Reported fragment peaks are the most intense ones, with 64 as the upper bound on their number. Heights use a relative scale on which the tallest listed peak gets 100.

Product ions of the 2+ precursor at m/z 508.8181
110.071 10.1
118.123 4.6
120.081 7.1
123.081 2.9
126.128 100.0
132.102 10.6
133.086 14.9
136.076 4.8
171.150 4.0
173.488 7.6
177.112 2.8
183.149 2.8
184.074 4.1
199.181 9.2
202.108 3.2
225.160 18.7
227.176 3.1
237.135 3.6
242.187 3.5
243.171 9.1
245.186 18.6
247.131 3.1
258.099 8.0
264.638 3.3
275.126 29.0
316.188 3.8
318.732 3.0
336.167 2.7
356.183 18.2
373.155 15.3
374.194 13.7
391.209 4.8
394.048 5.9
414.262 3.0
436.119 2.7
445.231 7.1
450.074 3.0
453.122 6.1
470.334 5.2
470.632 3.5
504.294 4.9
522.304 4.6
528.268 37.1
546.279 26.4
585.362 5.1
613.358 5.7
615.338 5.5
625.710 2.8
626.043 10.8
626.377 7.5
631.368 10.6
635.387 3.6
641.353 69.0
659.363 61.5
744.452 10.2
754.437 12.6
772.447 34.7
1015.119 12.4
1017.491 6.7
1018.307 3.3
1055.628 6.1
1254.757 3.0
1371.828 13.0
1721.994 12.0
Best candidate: HHVATIILI
Est. probability: 0.99
Calculated monoisotopic mass: 1015.6179 Da
Share of listed intensity explained: 51%
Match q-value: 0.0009
Protein: Ceramide synthase 2 (CERS2, Q96G23)
Location: 212-220
Order not shown by the fragments: none
Explained peaks:
ion	m/z
y(1)	132.102
y(2)	245.186
b(2)	275.126
b(3)	374.194
b(4)	445.231
b(5)	546.279
b(6)	659.363
b(7)	772.447
y(2)-H2O	227.176
b(3)-H2O	356.183
b(5)-H2O	528.268
b(5)-H2O++	264.638
b(6)-H2O	641.353
b(7)-H2O	754.437
a(2)	247.131
a(6)	631.368
a(7)	744.452
int HV	237.135
immonium H	110.071

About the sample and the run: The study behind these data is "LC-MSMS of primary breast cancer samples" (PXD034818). Sample from Homo sapiens. The study characterized the MHC class I immunopeptidome of primary breast tumours from two subtypes, hormone-receptor positive and triple negative, to find tumour-specific and tumour-associated antigens for immunotherapy. Peptide identifications were made against personalized proteogenomic databases built from each tumour's RNA-Seq data. This deposit holds a subset of the tumours, several injected twice. Sample details: material: primary breast tumour tissue; clinical group: breast cancer; treatment: none (no chemotherapy before resection); extract: MHC class I-associated peptides. Keep in mind that nobody digested this sample with a protease before measuring it. MS/MS acquired on Orbitrap Fusion.